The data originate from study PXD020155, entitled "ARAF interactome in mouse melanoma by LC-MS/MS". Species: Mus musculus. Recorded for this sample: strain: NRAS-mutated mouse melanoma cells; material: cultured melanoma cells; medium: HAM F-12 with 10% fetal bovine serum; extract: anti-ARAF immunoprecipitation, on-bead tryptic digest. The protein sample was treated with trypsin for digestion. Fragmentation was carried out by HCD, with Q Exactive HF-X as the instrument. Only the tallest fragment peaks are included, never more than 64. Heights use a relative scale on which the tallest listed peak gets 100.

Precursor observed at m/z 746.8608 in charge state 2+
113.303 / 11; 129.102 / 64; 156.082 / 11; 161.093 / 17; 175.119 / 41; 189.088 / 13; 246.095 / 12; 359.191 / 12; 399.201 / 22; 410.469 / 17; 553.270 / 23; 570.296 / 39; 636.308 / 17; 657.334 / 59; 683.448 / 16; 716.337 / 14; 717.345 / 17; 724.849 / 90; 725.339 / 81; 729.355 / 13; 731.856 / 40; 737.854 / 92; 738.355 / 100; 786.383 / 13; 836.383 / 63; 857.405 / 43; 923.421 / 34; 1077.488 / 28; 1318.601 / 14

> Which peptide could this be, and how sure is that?
* TSSGFRAESPGPGSR, probability 99%

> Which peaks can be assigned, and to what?
y1 (175.119), y6 (570.296), y7 (657.334), y8 (786.383), y9 (857.405), b2 (189.088), b6 (636.308), b8 (836.383), b9 (923.421), b11 (1077.488), b14 (1318.601), y4-NH3 (399.201), y6-NH3 (553.270), a2 (161.093), parent-H2O²⁺ (737.854), parent-NH3²⁺ (738.355)

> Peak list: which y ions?
y1, y6, y7, y8 and y9.

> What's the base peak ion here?
Identity of m/z 738.355: parent-NH3²⁺ - the whole peptide after loss of ammonia.